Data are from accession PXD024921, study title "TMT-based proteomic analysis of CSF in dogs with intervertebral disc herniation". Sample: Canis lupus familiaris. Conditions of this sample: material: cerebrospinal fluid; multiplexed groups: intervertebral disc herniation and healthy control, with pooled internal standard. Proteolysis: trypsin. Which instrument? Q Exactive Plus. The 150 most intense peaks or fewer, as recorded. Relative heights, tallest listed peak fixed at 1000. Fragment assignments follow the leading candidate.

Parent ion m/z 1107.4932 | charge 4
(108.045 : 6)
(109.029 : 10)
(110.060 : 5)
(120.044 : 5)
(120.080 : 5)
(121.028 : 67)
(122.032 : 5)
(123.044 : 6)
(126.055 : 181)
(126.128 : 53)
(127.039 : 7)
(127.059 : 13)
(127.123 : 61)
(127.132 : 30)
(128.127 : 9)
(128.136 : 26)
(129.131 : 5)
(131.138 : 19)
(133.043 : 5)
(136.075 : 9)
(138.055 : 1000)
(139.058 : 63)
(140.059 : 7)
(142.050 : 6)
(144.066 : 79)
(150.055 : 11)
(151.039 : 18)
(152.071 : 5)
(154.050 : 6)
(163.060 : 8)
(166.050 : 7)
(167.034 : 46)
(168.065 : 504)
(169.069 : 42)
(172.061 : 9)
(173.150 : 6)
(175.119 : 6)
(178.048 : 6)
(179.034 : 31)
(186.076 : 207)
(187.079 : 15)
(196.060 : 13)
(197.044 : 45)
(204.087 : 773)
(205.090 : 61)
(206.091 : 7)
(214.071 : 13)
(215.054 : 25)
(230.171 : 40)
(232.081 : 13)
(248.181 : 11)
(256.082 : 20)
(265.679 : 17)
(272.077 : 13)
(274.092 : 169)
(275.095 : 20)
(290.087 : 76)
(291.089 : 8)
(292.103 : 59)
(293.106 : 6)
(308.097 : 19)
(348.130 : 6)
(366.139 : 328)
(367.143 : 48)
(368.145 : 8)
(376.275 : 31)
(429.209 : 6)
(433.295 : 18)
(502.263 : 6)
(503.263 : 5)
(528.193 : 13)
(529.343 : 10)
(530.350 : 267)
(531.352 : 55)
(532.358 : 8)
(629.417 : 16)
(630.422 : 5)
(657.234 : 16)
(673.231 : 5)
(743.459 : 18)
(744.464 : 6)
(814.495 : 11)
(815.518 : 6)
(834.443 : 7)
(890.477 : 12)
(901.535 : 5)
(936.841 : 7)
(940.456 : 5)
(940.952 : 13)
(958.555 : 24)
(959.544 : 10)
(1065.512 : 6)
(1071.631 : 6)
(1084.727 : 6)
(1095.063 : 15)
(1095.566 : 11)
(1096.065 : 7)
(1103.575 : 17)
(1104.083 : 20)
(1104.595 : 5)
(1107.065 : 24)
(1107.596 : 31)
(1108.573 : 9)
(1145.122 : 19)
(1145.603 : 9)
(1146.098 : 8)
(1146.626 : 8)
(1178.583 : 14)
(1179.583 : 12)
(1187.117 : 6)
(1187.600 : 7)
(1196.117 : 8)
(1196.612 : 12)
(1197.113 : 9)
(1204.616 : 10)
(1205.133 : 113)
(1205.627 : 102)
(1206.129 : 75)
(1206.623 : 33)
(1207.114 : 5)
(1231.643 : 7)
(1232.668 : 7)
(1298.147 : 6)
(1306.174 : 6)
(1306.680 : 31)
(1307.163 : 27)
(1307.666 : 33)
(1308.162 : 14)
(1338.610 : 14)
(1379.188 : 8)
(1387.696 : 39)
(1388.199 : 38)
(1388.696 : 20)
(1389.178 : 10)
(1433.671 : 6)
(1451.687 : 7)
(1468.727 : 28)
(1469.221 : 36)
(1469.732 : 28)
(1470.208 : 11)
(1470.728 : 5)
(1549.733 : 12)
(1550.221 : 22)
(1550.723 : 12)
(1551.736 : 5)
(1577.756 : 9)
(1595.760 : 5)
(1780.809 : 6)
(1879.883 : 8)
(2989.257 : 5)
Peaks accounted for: 376.275 y1 +K[TMT6plex]; 433.295 y2 +G; 530.350 y3 +P; 265.679 y3^2; 629.417 y4 +V; 743.459 y5 +N; 814.495 y6 +A; 958.555 y8 +GS; 138.055 oxonium HexNAc fragment; 144.066 oxonium HexNAc fragment; 168.065 oxonium HexNAc-2H2O; 186.076 oxonium HexNAc-H2O; 204.087 oxonium HexNAc; 274.092 oxonium NeuAc-H2O; 290.087 oxonium NeuGc-H2O; 292.103 oxonium NeuAc; 308.097 oxonium NeuGc; 366.139 oxonium HexHexNAc; 528.193 oxonium Hex2HexNAc; 657.234 oxonium HexHexNAcNeuAc; 1205.133 Y1^2; 1306.680 Y2^2; 1387.696 Y3^2; 1468.727 Y4^2; 1549.733 Y5^2; 133.043 immonium C(cam); 230.171 whole tag; 126.128 reporter ion; 127.123 reporter ion; 127.132 reporter ion; 128.127 reporter ion; 128.136 reporter ion; 129.131 reporter ion; 131.138 reporter ion; 139.058 oxonium HexNAc fragment iso1; 169.069 oxonium HexNAc-2H2O iso1; 187.079 oxonium HexNAc-H2O iso1; 205.090 oxonium HexNAc iso1; 206.091 oxonium HexNAc iso2; 275.095 oxonium NeuAc-H2O iso1; 291.089 oxonium NeuGc-H2O iso1; 293.106 oxonium NeuAc iso1; 367.143 oxonium HexHexNAc iso1; 368.145 oxonium HexHexNAc iso2; 531.352 y3 iso1; 532.358 y3 iso2; 630.422 y4 iso1; 744.464 y5 iso1; 1205.627 Y1^2 iso1; 1206.129 Y1^2 iso2; 1206.623 Y1^2 iso3; 1388.199 Y3^2 iso1; 1388.696 Y3^2 iso2; 1469.221 Y4^2 iso1; 1469.732 Y4^2 iso2
Putative peptide: [TMT6plex]-N[Glycan:HexNAc4Hex5NeuAc1NeuGc1]SSLC[Carbamidomethyl]ALC[Carbamidomethyl]IGSANVPGK[TMT6plex] (good, 90%)
Theoretical neutral mass: 4425.9325 Da
Share of listed intensity explained: 79%
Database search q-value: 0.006
Order not shown by the fragments: N1-I9, G10-S11